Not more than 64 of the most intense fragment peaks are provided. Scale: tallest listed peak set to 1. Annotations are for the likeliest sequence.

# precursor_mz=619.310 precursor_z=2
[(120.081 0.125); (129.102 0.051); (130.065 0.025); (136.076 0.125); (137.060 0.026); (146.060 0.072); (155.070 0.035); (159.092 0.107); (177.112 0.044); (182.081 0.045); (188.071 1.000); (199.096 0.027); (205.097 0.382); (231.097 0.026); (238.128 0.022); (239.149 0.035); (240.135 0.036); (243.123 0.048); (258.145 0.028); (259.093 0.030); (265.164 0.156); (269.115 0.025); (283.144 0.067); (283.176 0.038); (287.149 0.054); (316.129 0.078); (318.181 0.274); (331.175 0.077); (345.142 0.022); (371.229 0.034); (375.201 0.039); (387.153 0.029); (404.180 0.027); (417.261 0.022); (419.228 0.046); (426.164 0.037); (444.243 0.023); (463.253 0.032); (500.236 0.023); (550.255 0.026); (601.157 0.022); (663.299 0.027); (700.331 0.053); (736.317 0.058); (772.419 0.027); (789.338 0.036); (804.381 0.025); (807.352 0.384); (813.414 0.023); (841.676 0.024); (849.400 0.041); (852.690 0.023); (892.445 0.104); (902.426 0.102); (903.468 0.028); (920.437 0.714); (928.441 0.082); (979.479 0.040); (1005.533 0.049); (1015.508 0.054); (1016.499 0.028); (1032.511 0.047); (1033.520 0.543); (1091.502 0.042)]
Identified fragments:
imm(Y) 136.076
imm(W) 159.092
y1 205.097
b2-H2O 240.135
b2 258.145
y2 318.181
EGEA internal 387.153
b7²⁺ 404.180
b4 550.255
b6 736.317
b7-H2O 789.338
b7 807.352
a8 892.445
b8-H2O 902.426
b8 920.437
a9 1005.533
b9-H2O 1015.508
b9-NH3 1016.499
b9 1033.520
y9-H2O 1091.502
Best match: KEYEGEAILW
Match probability: 99%
Other contenders: nothing close
PTMs: none
Intensity explained: 53%
Cleavages seen: 6 of 9
Organism: Homo sapiens
Precursor neutral mass: 1236.605 Da

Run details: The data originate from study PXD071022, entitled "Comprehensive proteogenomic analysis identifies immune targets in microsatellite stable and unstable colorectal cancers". Sample: Homo sapiens. Experimental condition: material: primary tumor tissue (sigmoid colon); clinical group: colon adenocarcinoma; extract: HLA class I peptides (W6/32 immunoprecipitation). These are peptides measured without any protease digest. Acquisition was done on Orbitrap Ascend.